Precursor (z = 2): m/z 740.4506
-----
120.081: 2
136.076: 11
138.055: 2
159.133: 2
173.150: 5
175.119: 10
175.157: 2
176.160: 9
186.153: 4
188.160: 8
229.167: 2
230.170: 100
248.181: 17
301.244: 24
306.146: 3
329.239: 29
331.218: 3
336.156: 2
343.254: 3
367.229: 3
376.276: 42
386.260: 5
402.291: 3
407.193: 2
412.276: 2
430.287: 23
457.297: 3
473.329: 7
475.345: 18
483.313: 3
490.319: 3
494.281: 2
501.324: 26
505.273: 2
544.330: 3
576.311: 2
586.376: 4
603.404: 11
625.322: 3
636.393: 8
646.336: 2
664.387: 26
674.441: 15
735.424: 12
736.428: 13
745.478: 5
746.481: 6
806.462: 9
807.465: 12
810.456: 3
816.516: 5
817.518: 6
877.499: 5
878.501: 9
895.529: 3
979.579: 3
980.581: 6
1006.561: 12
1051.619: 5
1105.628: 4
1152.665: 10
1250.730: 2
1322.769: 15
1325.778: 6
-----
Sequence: (tmt)-VTAYAAAQVK(tmt) 99%
PTMs: a TMT 6/10/11-plex tag on the N-terminus and a TMT 6/10/11-plex tag on K10
Elemental formula: C62[13C]8H116N14[15N]2O18
Calculated mass: 1478.8863 Da
Precursor mass error: +0.3 ppm
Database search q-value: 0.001
Residues the ladder does not order: none
Peak annotations: 136.076 imm(Y), 230.170 whole tag, 301.244 a1, 306.146 internal-AYA, 329.239 b1, 336.156 internal-TAY, 376.276 y1, 402.291 a2, 407.193 internal-TAYA, 412.276 b2-H2O, 430.287 b2, 473.329 a3, 475.345 y2, 483.313 b3-H2O, 501.324 b3, 586.376 y3-NH3, 603.404 y3, 636.393 a4, 664.387 b4, 674.441 y4, 735.424 b5, 745.478 y5, 806.462 b6, 816.516 y6, 877.499 b7, 979.579 y7

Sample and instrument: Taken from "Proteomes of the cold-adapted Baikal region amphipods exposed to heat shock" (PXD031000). Recorded for this sample: organism: Eulimnogammarus cyaneus; material: whole body; mixed conditions: heat shock (24.6 °C, 24 h), control 6 °C before and after exposition, pooled reference. Peptides were generated by digestion with trypsin. Tandem mass spectra were obtained on Q Exactive. Fragment peaks have been charge-reduced to 1+ wherever their charge could be determined.